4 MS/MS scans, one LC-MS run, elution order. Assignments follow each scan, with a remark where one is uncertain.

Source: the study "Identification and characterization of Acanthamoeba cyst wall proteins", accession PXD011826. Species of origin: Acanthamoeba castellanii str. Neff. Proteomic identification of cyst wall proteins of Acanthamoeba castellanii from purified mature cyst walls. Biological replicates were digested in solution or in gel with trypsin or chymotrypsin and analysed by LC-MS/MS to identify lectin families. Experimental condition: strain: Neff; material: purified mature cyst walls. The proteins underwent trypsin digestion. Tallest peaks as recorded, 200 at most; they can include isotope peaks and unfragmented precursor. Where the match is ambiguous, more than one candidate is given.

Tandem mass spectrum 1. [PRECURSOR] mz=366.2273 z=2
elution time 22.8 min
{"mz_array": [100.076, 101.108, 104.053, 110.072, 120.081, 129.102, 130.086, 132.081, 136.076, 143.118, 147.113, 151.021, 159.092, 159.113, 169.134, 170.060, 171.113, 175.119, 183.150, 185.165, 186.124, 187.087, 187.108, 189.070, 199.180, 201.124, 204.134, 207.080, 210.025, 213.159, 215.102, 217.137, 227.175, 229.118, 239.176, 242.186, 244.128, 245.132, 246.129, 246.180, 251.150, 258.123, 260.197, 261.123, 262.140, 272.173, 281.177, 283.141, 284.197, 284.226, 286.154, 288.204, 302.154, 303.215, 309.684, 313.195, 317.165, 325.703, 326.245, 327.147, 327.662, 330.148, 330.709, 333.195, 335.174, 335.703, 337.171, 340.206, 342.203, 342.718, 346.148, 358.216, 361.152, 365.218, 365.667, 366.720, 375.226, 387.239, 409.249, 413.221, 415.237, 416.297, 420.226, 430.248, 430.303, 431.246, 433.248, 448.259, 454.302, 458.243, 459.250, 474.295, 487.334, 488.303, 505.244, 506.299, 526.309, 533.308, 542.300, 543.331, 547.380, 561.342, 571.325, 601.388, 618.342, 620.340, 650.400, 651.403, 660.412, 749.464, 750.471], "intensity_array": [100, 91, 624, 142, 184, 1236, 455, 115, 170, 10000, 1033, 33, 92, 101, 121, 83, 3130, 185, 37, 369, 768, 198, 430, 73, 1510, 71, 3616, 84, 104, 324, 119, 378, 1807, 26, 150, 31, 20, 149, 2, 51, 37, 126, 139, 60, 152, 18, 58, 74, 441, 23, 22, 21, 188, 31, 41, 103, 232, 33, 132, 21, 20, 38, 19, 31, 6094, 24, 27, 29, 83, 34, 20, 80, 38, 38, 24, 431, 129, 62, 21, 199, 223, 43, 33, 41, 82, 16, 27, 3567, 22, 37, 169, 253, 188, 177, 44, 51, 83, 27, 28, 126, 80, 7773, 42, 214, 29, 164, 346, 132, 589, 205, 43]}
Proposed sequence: AVLLMGK
Confidence: firm, 99%
Also possible: none
Matched intensity: 87%
What each peak is: 101.108 = immonium K | 104.053 = immonium M | 129.102 = y1-H2O | 130.086 = y1-NH3 | 143.118 = a2 | 147.113 = y1 | 171.113 = b2 | 185.165 = internal VL-CO | 186.124 = y2-H2O | 187.108 = y2-NH3 | 189.070 = internal MG | 199.180 = internal LL-CO | 204.134 = y2 | 213.159 = internal VL | 217.137 = internal LM-CO | 227.175 = internal LL | 245.132 = internal LM | 281.177 = y5^2+ | 284.197 = b3 | 302.154 = internal LMG | 317.165 = y3-H2O | 326.245 = internal VLL | 330.709 = y6^2+ | 335.174 = y3 | 358.216 = internal LLM | 415.237 = internal LLMG | 430.248 = y4-H2O | 448.259 = y4 | 561.342 = y5 | 660.412 = y6

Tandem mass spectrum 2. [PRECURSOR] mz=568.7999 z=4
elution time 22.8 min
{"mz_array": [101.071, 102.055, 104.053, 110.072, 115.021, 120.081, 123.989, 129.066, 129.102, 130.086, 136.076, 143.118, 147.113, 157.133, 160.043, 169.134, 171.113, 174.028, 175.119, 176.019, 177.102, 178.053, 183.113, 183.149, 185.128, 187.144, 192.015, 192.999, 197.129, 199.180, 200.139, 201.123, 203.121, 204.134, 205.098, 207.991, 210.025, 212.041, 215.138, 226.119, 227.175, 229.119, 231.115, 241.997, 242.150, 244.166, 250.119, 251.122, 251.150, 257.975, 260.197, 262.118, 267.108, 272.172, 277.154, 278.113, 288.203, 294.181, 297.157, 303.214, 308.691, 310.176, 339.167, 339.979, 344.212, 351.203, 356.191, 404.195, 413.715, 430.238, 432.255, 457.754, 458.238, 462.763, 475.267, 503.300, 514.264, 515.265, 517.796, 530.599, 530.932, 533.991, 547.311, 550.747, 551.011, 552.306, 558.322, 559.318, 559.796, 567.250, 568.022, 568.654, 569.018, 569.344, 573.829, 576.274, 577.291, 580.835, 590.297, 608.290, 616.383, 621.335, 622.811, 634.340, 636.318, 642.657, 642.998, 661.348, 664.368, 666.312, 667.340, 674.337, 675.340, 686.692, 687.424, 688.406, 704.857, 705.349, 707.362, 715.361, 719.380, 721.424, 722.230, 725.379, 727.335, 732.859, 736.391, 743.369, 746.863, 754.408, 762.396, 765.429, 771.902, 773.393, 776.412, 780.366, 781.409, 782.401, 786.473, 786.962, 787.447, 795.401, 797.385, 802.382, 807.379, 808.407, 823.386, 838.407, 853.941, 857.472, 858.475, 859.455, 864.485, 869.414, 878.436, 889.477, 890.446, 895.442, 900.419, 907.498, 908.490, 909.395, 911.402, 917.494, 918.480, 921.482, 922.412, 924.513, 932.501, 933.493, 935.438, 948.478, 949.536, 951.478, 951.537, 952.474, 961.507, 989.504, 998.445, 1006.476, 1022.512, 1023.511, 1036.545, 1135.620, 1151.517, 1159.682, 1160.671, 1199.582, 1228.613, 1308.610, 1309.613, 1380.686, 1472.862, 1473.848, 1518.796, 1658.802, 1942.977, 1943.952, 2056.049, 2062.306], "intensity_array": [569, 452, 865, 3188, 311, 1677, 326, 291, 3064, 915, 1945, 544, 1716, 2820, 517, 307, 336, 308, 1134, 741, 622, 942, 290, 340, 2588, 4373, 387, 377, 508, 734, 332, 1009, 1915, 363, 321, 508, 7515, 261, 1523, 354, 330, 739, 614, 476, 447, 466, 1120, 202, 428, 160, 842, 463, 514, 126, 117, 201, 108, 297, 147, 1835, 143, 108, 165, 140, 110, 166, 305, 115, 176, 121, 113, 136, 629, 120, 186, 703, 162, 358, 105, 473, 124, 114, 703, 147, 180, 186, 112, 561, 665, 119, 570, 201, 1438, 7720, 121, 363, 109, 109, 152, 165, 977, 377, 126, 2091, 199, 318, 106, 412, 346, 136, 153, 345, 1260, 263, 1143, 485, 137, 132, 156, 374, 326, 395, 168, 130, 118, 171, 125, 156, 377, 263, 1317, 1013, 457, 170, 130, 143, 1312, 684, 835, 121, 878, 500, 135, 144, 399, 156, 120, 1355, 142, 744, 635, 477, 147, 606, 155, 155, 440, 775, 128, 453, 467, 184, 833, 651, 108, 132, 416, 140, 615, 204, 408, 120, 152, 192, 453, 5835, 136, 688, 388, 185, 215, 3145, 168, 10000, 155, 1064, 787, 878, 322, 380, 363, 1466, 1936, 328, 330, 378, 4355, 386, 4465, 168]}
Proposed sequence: TLIGARPPKGQ[+0.9840]ELEEHYFGK at M+1
Confidence: speculative, 30%
Also possible: VEEHGIHLIQDHVTFVDKR - speculative, 5%; something else - fair, 65%
What each peak is, assuming the first: 102.055 = immonium E | 110.072 = immonium H | 120.081 = immonium F | 129.102 = y1-H2O | 130.086 = y1-NH3 | 136.076 = immonium Y | 147.113 = y1 | 187.144 = a2 | 197.129 = b2-H2O | 204.134 = y2 | 215.138 = b2 | 351.203 = y3 | 514.264 = y4 | 515.265 = y4 isotope | 576.274 = y9^2+ | 780.366 = y6 | 952.474 = b17-NH3^2+ | 1943.952 = y17

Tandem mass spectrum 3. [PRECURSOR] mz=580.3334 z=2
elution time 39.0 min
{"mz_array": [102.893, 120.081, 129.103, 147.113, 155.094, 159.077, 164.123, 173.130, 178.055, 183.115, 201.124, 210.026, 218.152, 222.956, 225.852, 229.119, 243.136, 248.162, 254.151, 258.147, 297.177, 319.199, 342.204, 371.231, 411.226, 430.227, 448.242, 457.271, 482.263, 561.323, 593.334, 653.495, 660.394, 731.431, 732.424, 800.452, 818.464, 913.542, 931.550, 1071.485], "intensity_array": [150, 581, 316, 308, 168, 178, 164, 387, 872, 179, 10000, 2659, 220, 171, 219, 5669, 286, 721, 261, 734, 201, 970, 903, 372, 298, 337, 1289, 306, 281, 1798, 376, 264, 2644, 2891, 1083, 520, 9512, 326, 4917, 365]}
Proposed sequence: unidentified

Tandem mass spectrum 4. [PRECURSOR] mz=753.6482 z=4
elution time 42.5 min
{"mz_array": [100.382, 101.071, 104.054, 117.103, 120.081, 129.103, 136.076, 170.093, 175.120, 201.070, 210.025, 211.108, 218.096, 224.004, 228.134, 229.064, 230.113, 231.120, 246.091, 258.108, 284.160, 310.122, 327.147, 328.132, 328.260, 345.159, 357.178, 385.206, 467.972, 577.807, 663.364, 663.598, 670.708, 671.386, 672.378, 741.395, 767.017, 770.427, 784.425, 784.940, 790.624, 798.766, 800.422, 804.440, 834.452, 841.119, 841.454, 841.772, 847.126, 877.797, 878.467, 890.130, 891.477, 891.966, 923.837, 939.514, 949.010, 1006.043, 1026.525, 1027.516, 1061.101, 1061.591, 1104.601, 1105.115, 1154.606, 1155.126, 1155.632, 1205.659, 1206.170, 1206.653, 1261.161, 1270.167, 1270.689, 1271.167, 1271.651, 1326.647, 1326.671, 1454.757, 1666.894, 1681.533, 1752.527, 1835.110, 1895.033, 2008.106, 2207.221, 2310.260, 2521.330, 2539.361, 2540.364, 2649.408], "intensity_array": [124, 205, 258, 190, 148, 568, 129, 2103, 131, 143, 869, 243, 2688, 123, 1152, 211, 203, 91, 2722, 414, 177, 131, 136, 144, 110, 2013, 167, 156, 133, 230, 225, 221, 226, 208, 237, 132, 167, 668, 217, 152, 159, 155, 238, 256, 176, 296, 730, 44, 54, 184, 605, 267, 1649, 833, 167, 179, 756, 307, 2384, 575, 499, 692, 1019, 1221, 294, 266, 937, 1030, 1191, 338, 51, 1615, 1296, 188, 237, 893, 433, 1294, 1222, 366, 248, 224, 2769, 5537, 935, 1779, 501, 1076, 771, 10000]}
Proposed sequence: NMVQETTSLLLDVLKGN[+0.9840]KPEEGPLQTR
Confidence: good, 95%
Also possible: none
Matched intensity: 68%
What each peak is: 101.071 = immonium Q | 104.054 = immonium M | 175.120 = y1 | 218.096 = a2 | 228.134 = internal VQ | 229.064 = b2-NH3 | 230.113 = internal QT | 246.091 = b2 | 258.108 = internal QE | 327.147 = b3-H2O | 328.132 = b3-NH3 | 345.159 = b3 | 357.178 = internal VQE | 577.807 = y10^2+ | 671.386 = y6 | 770.427 = y21^3+ | 784.425 = y14^2+ | 800.422 = y7 | 834.452 = b15-H2O^2+ | 847.126 = y23^3+ | 891.477 = y16^2+ | 939.514 = y17-NH3^2+ | 1026.525 = y9 | 1061.101 = y19^2+ | 1104.601 = y20^2+ | 1154.606 = y10 | 1155.126 = y21^2+ | 1205.659 = y22^2+ | 1206.170 = y22^2+ isotope | 1261.161 = y23-H2O^2+ | 1270.167 = y23^2+ | 1326.671 = y12 | 1454.757 = y13 | 1666.894 = y15 | 1895.033 = y17 | 2008.106 = y18 | 2521.330 = y23-H2O | 2539.361 = y23 | 2540.364 = y23 isotope | 2649.408 = y24-H2O